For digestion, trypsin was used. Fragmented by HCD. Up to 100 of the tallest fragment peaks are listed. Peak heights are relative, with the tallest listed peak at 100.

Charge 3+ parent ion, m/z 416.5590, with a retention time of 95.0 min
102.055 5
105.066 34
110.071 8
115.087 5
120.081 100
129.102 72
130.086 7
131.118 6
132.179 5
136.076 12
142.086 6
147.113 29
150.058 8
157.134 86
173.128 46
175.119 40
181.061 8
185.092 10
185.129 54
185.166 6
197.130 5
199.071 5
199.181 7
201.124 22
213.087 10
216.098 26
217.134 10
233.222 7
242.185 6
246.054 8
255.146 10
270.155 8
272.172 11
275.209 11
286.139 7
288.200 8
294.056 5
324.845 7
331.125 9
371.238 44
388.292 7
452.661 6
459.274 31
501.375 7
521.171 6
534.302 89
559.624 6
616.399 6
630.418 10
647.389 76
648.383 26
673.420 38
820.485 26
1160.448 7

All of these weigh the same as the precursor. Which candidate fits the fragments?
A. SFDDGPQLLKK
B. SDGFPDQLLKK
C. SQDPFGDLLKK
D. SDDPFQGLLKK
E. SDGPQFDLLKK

SQDPFGDLLKK (C). b and y ions with a match: 4 for A, 4 for B, 10 for C, 4 for D and 5 for E.

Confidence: 99%
Marked peaks:
147.11,y1
275.21,y2
388.29,y3
501.38,y4
616.40,y5
673.42,y6
820.49,y7
459.27,y8++
216.10,b2
331.13,b3
129.10,y1-H2O
130.09,y1-NH3
199.07,b2-NH3
286.14,int GDL
120.08,imm. F